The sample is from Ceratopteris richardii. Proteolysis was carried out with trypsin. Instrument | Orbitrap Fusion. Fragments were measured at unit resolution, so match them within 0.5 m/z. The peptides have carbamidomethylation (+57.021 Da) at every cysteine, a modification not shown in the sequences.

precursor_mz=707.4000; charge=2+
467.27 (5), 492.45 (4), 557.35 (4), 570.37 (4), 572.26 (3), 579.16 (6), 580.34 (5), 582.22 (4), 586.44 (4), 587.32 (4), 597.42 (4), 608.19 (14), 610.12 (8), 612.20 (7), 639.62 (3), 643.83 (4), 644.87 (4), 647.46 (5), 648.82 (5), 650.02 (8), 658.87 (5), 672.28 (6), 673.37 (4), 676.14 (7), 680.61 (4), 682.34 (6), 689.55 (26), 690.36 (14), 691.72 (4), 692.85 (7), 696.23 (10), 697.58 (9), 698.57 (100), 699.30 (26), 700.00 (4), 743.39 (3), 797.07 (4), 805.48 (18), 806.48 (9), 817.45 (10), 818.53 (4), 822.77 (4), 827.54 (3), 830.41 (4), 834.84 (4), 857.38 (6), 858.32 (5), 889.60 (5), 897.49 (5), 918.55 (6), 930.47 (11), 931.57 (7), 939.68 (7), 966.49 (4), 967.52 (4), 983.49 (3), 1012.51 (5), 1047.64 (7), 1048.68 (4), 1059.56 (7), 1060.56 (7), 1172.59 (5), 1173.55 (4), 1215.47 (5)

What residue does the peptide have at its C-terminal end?
Lysine (K).

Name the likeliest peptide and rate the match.
QLIELQNDLSIK
P(correct): 99%

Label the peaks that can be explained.
698.57 is prec-H2O(2+), 699.30 is prec-NH3(2+), 689.55 is y6, 690.36 is y6 iso1, 930.47 is y8, 817.45 is y7, 931.57 is y8 iso1, 1059.56 is y9, 1172.59 is y10, 467.27 is b4-NH3, 1173.55 is y10 iso1, 818.53 is y7 iso1, 557.35 is y5-H2O, 597.42 is b5

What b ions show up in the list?
b5.

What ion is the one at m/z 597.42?
m/z 597.42 is labelled b5, which refers to the first 5 residues (QLIEL), charge 1+.